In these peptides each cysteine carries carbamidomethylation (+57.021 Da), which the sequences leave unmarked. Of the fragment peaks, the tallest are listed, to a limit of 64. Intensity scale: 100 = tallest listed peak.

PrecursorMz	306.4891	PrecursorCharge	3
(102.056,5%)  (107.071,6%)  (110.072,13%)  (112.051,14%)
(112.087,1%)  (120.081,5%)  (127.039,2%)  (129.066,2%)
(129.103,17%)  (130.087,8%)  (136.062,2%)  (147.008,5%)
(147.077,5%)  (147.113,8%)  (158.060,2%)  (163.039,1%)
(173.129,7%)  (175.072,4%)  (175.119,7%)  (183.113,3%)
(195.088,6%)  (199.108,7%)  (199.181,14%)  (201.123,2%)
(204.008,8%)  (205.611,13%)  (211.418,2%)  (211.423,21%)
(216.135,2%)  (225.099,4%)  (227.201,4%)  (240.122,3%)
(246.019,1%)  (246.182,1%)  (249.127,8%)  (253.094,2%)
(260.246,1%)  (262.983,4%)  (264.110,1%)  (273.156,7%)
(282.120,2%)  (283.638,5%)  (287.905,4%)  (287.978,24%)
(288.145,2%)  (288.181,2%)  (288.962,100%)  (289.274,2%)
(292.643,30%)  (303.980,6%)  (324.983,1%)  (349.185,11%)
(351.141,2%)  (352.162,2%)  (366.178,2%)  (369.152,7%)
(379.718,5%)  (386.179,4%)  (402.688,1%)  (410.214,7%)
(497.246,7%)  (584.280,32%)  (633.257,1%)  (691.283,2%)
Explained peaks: none
Best match: not identified
Precursor neutral mass: 916.445 Da

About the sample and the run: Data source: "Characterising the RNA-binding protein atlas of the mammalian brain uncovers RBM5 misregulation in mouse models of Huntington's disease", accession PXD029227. The sample derives from Mus musculus. Conditions of this sample: material: brain hemisphere dissociated cells; genotype: wild type (R6/2 littermate); treatment: UV cross-linked (254 nm); extract: oligo(dT) pull-down of RNA-bound peptides; method: Q Exactive HF, C18 nanoLC, DDA. Digestion: trypsin. Fragmented by HCD.